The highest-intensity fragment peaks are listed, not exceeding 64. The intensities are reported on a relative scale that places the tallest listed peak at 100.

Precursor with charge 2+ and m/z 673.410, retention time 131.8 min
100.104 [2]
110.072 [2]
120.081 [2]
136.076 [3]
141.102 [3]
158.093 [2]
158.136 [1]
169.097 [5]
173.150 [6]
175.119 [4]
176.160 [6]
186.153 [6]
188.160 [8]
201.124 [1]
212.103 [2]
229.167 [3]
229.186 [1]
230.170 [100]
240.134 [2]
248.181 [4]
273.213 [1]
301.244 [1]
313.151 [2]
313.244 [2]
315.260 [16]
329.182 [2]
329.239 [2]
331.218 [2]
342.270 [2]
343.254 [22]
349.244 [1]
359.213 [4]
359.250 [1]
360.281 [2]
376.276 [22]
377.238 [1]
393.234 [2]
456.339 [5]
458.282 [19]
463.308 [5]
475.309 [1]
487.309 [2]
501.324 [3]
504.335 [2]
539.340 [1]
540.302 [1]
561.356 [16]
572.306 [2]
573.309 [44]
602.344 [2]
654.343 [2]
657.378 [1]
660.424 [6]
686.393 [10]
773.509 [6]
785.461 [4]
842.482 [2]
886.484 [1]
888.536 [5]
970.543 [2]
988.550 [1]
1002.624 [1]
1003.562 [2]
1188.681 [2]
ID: [TMT6plex]-LDDIVGQK[TMT6plex] (0.99)
Formula: C54[13C]8H106N12[15N]2O18 | Calculated monoisotopic mass: 1344.8019 Da | Share of listed intensity explained: 71% | Bond coverage: 7 of 7 | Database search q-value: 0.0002
Peak labels: 230.170 [whole tag]; 315.260 [a1]; 343.254 [b1]; 359.250 [y1-NH3]; 376.276 [y1]; 458.282 [b2]; 487.309 [y2-NH3]; 504.335 [y2]; 561.356 [y3]; 573.309 [b3]; 660.424 [y4]; 686.393 [b4]; 773.509 [y5]; 785.461 [b5]; 842.482 [b6]; 888.536 [y6]; 970.543 [b7]; 1003.562 [y7]

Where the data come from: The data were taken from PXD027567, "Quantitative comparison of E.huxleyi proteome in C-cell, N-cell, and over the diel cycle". Species: Emiliania huxleyi. The digestion used trypsin. Peptides were fragmented with HCD and the spectra were recorded on Q Exactive HF.